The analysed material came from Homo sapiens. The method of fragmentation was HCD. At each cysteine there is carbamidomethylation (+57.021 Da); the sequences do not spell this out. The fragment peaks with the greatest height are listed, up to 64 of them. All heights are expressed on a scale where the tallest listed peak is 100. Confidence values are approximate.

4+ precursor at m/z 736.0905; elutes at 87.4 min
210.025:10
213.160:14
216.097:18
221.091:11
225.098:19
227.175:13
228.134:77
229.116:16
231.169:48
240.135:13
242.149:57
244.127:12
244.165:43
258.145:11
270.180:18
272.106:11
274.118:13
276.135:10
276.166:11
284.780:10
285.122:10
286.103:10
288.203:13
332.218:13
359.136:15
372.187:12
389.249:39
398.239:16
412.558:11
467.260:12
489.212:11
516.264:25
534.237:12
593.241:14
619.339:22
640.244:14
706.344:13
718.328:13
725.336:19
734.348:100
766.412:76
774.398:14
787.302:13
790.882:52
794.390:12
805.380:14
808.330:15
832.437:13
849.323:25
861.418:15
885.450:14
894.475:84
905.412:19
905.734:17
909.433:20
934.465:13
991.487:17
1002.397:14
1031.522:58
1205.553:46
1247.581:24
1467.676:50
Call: NLDWSHNFTNMLGYTDHQFTELTR as its M+1 isotope
Estimated confidence: very likely
Other contenders: none in contention
Mods: none
Taxon: Homo sapiens
Peak annotations:
734.35,y12++
894.48,y7+
228.13,b2+
766.41,y6+
1031.52,y8+
790.88,y13++
1467.68,y12+
389.25,y3+
516.26,y8++
1247.58,y10+
619.34,y5+
725.34,y12-H2O++
225.10,internal SH
216.10,internal TN
229.12,internal LD
274.12,internal WS
221.09,internal GY
276.17,y2+
276.14,internal QF